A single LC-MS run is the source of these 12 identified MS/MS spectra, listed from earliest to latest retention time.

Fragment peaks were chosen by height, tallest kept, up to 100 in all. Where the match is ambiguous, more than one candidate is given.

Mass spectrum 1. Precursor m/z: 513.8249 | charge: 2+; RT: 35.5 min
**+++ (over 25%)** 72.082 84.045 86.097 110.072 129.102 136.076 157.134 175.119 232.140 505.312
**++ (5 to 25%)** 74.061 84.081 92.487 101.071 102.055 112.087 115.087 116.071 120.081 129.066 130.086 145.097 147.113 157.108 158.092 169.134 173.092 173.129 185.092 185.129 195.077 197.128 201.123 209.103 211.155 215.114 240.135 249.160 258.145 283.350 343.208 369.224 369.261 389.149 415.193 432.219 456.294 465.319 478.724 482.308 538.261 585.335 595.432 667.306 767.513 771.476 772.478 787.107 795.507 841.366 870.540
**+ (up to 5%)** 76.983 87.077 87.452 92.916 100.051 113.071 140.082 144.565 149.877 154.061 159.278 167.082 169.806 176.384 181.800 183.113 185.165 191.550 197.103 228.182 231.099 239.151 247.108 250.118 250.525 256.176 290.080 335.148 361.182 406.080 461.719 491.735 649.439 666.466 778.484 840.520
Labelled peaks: 175.119 [y1 +R], 232.140 [y2 +G], 361.182 [y3 +E], 432.219 [y4 +A], 771.476 [y7 +ILL], 870.540 [y8 +V], 256.176 [b2 +RV], 369.261 [b3 +I], 595.432 [b5 +LL], 666.466 [b6 +A], 795.507 [b7 +E], 157.108 [y1-H2O], 158.092 [y1-NH3], 215.114 [y2-NH3], 415.193 [y4-NH3], 239.151 [b2-NH3], 465.319 [b4-NH3], 649.439 [b6-NH3], 778.484 [b7-NH3], 228.182 [a2], 767.513 [a7], 505.312 [precursor-NH3++], 72.082 [imm. V], 84.045 [imm. E-H2O], 86.097 [imm. L/I], 102.055 [imm. E], 112.087 [imm. R-NH3]
Best match: RVILLAEGR (99%)
Mass error: +0.7 ppm
Backbone bonds with an ion: 7 of 8

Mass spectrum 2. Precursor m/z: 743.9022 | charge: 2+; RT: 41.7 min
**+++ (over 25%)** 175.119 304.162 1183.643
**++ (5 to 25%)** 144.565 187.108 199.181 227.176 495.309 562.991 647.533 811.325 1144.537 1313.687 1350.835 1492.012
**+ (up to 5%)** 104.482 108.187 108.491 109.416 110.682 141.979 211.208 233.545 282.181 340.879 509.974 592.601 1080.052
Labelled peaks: 175.119 [y1 +R], 304.162 [y2 +E], 227.176 [b2 +LL], 1183.643 [b11], 1144.537 [y10-NH3], 199.181 [a2], 187.108 [internal VS]
Best match: LLVSLSQGNRDER (90%)
Mass error: -0.1 ppm
Backbone bonds with an ion: 3 of 12

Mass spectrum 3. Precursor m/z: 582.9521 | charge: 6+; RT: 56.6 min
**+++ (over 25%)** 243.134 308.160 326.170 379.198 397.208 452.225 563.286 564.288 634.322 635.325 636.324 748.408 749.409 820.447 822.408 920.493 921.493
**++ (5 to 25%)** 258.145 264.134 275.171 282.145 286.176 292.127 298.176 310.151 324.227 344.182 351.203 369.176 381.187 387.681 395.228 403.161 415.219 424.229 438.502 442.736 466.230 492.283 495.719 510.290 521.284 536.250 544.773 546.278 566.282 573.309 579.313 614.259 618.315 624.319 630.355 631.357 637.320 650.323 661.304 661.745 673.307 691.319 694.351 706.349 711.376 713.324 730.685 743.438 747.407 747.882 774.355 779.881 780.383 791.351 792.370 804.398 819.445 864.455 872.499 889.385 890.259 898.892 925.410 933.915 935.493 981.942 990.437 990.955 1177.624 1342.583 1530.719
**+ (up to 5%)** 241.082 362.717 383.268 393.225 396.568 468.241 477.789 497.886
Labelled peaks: 536.250 [y4], 673.307 [y5 +H], 774.355 [y6 +T], 387.681 [y6++], 889.385 [y7 +D], 990.437 [y8 +T], 495.719 [y8++], 1342.583 [y11 +NTH], 933.915 [y16++], 730.685 [y19+++ +PLL], 310.151 [b3 +ATH], 381.187 [b4 +A], 452.225 [b5 +A], 694.351 [b7 +LE], 822.408 [b8 +Q], 935.493 [b9 +L], 981.942 [y17-NH3++], 804.398 [b8-H2O], 424.229 [a5], 264.134 [internal PSP-H2O], 282.145 [internal PSP], 298.176 [internal LPS], 324.227 [internal PLL], 369.176 [internal PSPS], 393.225 [internal HAAL], 395.228 [internal LPSP], 466.230 [internal PSPSP], 468.241 [internal EQLP], 579.313 [internal PSPSPL]
Best match: ATHAALEQLPSPSPLLANTHTNTHTDTHTMER (90%)
Mass error: -4.6 ppm
Backbone bonds with an ion: 14 of 31

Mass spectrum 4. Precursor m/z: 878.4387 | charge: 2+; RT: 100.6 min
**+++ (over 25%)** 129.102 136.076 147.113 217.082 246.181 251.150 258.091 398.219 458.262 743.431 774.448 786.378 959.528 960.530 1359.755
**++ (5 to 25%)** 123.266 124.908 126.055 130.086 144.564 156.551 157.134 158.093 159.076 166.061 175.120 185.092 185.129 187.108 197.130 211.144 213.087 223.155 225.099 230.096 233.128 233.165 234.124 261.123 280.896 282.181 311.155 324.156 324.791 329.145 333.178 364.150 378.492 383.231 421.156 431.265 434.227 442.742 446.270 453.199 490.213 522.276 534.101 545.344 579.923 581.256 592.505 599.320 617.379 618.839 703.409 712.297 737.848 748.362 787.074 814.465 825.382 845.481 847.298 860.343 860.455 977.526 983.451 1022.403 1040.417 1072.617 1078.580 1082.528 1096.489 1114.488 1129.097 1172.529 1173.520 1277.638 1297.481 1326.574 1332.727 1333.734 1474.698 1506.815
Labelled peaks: 147.113 [y1 +K], 246.181 [y2 +V], 458.262 [y4 +PD], 860.455 [y8], 1474.698 [y13], 737.848 [y13++], 786.378 [y14++ +P], 185.129 [b2 +AL], 282.181 [b3 +P], 129.102 [y1-H2O], 130.086 [y1-NH3], 157.134 [a2]
Best match: ALPPEEQMISAMPDVK (90%)
Mass error: +2.6 ppm
Backbone bonds with an ion: 6 of 15
Likely also present: IHFPLATYAPVISAEK, 2+, precursor 878.99. Ions: 251.150 [b2], 398.219 [b3], 434.227 [y4], 743.431 [y7], 814.465 [y8], 977.526 [y9], 1078.580 [y10], 1359.755 [y13], 1506.815 [y14]

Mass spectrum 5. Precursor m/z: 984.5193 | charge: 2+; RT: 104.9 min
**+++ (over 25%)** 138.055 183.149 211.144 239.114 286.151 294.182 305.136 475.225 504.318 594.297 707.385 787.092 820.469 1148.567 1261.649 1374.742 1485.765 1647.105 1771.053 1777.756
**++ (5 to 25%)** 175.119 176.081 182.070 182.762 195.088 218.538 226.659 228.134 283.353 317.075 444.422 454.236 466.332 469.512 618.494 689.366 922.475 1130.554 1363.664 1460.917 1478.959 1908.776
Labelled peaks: 294.182 [y2 +FK], 504.318 [y4 +PL], 922.475 [y8], 1148.567 [y10 +PE], 1261.649 [y11 +L], 1374.742 [y12 +I], 239.114 [b2 +HT], 594.297 [b5 +QVQ], 707.385 [b6 +I], 820.469 [b7 +L], 1363.664 [b12], 1130.554 [y10-H2O], 1485.765 [y13-NH3], 183.149 [internal LP-CO], 211.144 [internal LP], 228.134 [internal QV]
Best match: HTQVQILPEMGETPLFK (99%)
Mass error: +2.7 ppm
Backbone bonds with an ion: 8 of 16

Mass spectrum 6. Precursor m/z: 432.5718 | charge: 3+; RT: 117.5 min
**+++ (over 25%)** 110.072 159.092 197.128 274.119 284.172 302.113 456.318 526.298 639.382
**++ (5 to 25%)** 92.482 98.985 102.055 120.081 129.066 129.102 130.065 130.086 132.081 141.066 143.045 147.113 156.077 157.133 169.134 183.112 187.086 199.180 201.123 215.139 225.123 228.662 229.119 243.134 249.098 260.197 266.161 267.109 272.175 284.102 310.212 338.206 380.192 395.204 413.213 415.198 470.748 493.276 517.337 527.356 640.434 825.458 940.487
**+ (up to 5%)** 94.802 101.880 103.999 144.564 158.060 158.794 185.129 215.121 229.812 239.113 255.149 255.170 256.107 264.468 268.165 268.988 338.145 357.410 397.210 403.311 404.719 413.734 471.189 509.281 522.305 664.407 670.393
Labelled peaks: 147.113 [y1 +K], 284.172 [y2 +H], 413.213 [y3 +E], 526.298 [y4 +I], 639.382 [y5 +L], 825.458 [y6 +W], 940.487 [y7 +D], 470.748 [y7++], 243.134 [b2 +EL], 129.102 [y1-H2O], 130.086 [y1-NH3], 266.161 [y2-H2O], 395.204 [y3-H2O], 404.719 [y6-NH3++], 225.123 [b2-H2O], 338.206 [b3-H2O], 102.055 [a1], 215.139 [a2], 380.192 [internal IEH], 415.198 [internal IDW], 493.276 [internal LIEH], 110.072 [imm. H], 159.092 [imm. W]
Best match: ELIDWLIEHK (99%)
Mass error: +1.1 ppm
Backbone bonds with an ion: 8 of 9

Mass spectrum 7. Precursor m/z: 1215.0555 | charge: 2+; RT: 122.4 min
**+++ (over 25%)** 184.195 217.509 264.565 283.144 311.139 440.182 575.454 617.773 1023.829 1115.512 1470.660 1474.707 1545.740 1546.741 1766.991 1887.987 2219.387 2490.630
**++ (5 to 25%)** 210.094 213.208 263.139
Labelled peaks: 1115.512 [y9], 1474.707 [y12 +PYV], 1545.740 [y13 +A], 311.139 [b2 +YF], 440.182 [b3 +E], 283.144 [a2], 263.139 [internal YV], 1546.741 [y13 13C]
Best match: YFEVTDEAPYVHYLSMYSSK (90%)
Mass error: +1.3 ppm
Backbone bonds with an ion: 5 of 19

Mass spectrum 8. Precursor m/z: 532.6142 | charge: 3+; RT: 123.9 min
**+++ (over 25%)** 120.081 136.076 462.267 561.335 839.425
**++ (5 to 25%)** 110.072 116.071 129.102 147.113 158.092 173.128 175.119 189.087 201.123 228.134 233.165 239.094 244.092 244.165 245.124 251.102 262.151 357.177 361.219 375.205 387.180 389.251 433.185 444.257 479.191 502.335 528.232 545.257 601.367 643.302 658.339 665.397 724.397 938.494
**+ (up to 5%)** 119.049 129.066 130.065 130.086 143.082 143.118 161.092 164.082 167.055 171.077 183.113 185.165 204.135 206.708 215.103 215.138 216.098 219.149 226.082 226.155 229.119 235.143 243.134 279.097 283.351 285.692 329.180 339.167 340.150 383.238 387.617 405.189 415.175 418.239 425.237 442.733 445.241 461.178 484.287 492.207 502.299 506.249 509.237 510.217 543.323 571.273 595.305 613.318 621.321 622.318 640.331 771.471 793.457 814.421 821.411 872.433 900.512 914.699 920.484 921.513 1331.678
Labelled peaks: 175.119 [y1 +R], 262.151 [y2 +S], 361.219 [y3 +V], 462.267 [y4 +T], 561.335 [y5 +V], 724.397 [y6 +Y], 839.425 [y7 +D], 938.494 [y8 +V], 189.087 [b2 +ST], 545.257 [b5 +LNE], 658.339 [b6 +L], 872.433 [b8 +VD], 158.092 [y1-NH3], 245.124 [y2-NH3], 444.257 [y4-H2O], 445.241 [y4-NH3], 543.323 [y5-H2O], 821.411 [y7-H2O], 920.484 [y8-H2O], 171.077 [b2-H2O], 528.232 [b5-NH3], 640.331 [b6-H2O], 161.092 [a2], 173.128 [internal VT-CO], 183.113 [internal VT-H2O], 201.123 [internal VT], 215.103 [internal VD], 215.138 [internal TL], 216.098 [internal NE-CO], 226.082 [internal NE-H2O], 228.134 [internal LN], 243.134 [internal EL], 244.092 [internal NE], 251.102 [internal DY-CO], 279.097 [internal DY], 329.180 [internal TLN], 339.167 [internal LNE-H2O], 357.177 [internal LNE], 136.076 [imm. Y]
Best match: STLNELVDYVTVSR (99%)
Mass error: +0.3 ppm
Backbone bonds with an ion: 10 of 13

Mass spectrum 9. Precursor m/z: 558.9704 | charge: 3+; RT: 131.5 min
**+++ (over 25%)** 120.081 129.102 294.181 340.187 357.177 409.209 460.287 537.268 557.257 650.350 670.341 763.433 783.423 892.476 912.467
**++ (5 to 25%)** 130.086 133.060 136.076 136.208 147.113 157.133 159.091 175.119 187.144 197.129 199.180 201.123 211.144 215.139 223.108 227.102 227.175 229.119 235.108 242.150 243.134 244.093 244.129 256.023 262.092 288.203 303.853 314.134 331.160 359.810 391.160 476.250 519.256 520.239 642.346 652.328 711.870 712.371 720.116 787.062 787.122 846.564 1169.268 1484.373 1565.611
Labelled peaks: 147.113 [y1 +K], 294.181 [y2 +F], 409.209 [y3 +D], 537.268 [y4 +Q], 650.350 [y5 +I], 763.433 [y6 +L], 892.476 [y7 +E], 244.129 [b2 +KD], 331.160 [b3 +S], 557.257 [b5 +PE], 670.341 [b6 +L], 783.423 [b7 +L], 912.467 [b8 +E], 129.102 [y1-H2O], 130.086 [y1-NH3], 519.256 [y4-H2O], 520.239 [y4-NH3], 227.102 [b2-NH3], 314.134 [b3-NH3], 652.328 [b6-H2O], 642.346 [a6], 199.180 [internal LL-CO], 215.139 [internal EL-CO], 227.175 [internal LL], 242.150 [internal IQ], 243.134 [internal EL], 244.093 [internal QD], 340.187 [internal PEL], 357.177 [internal IQD], 391.160 [internal QDF], 120.081 [imm. F]
Best match: KDSPELLELIQDFK (99%)
Mass error: +1.1 ppm
Backbone bonds with an ion: 11 of 13

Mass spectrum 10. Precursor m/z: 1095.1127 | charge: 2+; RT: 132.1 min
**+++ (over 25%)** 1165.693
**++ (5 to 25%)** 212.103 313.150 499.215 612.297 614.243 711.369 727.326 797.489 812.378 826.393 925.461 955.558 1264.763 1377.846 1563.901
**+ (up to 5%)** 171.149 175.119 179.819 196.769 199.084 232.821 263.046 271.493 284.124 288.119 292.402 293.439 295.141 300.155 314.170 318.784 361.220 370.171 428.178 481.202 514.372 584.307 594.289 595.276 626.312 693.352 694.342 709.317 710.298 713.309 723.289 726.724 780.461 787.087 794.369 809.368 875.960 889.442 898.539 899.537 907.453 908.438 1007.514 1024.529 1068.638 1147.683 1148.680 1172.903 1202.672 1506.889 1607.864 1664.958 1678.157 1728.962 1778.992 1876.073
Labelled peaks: 175.119 [y1 +R], 514.372 [y4 +LLI], 797.489 [y7 +PGE], 898.539 [y8 +T], 955.558 [y9 +G], 1068.638 [y10 +L], 1165.693 [y11 +P], 1264.763 [y12 +V], 1377.846 [y13 +I], 1506.889 [y14 +E], 1563.901 [y15 +G], 1664.958 [y16 +T], 1778.992 [y17 +N], 314.170 [b3 +VVD], 626.312 [b6 +PNT], 812.378 [b8 +GE], 925.461 [b9 +I], 1024.529 [b10 +V], 780.461 [y7-NH3], 1147.683 [y11-H2O], 794.369 [b8-H2O], 907.453 [b9-H2O], 908.438 [b9-NH3], 171.149 [a2], 212.103 [internal PN], 284.124 [internal PGE], 288.119 [internal TGE], 295.141 [internal PNT-H2O], 300.155 [internal GEI], 313.150 [internal PNT], 370.171 [internal PNTG], 428.178 [internal DPNT], 499.215 [internal PNTGE], 612.297 [internal PNTGEI], 1148.680 [y11-H2O 13C]
Best match: VVDPNTGEIVPLGTPGELLIR (99%)
Mass error: +0.2 ppm
Backbone bonds with an ion: 14 of 20

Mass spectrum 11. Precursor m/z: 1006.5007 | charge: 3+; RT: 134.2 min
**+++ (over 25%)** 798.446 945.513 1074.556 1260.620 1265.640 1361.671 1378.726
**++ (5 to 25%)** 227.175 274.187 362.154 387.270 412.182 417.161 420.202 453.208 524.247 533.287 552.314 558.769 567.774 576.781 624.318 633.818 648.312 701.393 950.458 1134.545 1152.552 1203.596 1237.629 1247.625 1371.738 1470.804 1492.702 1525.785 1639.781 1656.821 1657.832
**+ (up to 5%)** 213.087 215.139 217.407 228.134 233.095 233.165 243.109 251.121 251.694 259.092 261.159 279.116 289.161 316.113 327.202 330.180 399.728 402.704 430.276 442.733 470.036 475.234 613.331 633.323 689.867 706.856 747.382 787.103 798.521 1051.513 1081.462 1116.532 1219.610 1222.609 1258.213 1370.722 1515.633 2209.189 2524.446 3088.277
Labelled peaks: 274.187 [y2 +VR], 387.270 [y3 +I], 701.393 [y6 +ANE], 798.446 [y7 +P], 399.728 [y7++], 945.513 [y8 +F], 1074.556 [y9 +E], 1203.596 [y10 +E], 1260.620 [y11 +G], 1361.671 [y12 +T], 1492.702 [y13 +M], 1639.781 [y14 +F], 227.175 [b2 +LL], 552.314 [b5 +TSH], 950.458 [b9], 1051.513 [b10 +T], 1152.552 [b11 +T], 576.781 [b11++], 1265.640 [b12 +I], 633.323 [b12++], 1378.726 [b13 +I], 689.867 [b13++], 1525.785 [b14 +F], 1656.821 [b15 +M], 613.331 [y5-NH3], 1134.545 [b11-H2O], 567.774 [b11-H2O++], 1247.625 [b12-H2O], 624.318 [b12-H2O++], 213.087 [internal PD], 215.139 [internal LT], 233.095 [internal MT], 233.165 [internal IF-CO], 251.121 [internal FM-CO], 259.092 [internal EE], 261.159 [internal IF], 279.116 [internal FM], 316.113 [internal GEE], 412.182 [internal PANE], 417.161 [internal TGEE], 633.818 [b12++ 13C], 1657.832 [b15 13C]
Best match: LLTSHPDADTTIIFMTGEEFPANEIVR (99%)
Mass error: -1.6 ppm
Backbone bonds with an ion: 17 of 26

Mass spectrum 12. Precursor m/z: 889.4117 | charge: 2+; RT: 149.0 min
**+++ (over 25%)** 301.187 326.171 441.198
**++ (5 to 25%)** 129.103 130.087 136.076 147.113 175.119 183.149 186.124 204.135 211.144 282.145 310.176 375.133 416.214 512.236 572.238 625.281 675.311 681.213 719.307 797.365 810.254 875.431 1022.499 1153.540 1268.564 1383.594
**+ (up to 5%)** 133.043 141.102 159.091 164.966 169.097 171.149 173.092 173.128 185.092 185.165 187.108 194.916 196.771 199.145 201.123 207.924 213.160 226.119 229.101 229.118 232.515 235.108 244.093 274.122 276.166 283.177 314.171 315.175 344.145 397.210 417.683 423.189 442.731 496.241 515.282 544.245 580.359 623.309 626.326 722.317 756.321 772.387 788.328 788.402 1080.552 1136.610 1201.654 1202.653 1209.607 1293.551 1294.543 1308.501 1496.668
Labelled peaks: 147.113 [y1 +K], 204.135 [y2 +G], 301.187 [y3 +P], 416.214 [y4 +D], 515.282 [y5 +V], 675.311 [y6 +C[+57.0215]], 788.402 [y7 +L], 875.431 [y8 +S], 1022.499 [y9 +F], 1153.540 [y10 +M], 1268.564 [y11 +D], 1383.594 [y12 +D], 1496.668 [y13 +L], 797.365 [y14++ +P], 185.092 [b2 +[+42.0106]-AA], 282.145 [b3 +P], 625.281 [b6 +LDD], 756.321 [b7 +M], 129.103 [y1-H2O], 130.087 [y1-NH3], 186.124 [y2-H2O], 187.108 [y2-NH3], 283.177 [y3-H2O], 141.102 [internal AP-CO], 169.097 [internal AP], 173.128 [internal SL-CO], 183.149 [internal PL-CO], 201.123 [internal SL], 211.144 [internal PL], 229.118 [internal LD], 235.108 [internal FS], 274.122 [internal LC[+57.0215]], 326.171 [internal PLD], 344.145 [internal LDD], 375.133 [internal C[+57.0215]VD], 397.210 [internal APLD], 441.198 [internal PLDD], 572.238 [internal PLDDM], 719.307 [internal PLDDMF], 133.043 [imm. C(cam)]
Best match: [+42.0106]-AAPLDDMFSLC[+57.0215]VDPGK (99%)
Mass error: +1.5 ppm
Backbone bonds with an ion: 14 of 15

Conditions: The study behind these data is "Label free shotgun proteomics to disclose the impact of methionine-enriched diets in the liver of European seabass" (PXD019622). Origin (species): Dicentrarchus labrax. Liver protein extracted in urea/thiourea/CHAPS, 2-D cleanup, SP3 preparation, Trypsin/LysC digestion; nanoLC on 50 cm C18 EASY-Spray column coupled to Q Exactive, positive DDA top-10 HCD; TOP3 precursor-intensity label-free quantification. The sample: material: liver; time: 85 days of feeding. Proteins were digested with trypsin. MS instrument: Q Exactive.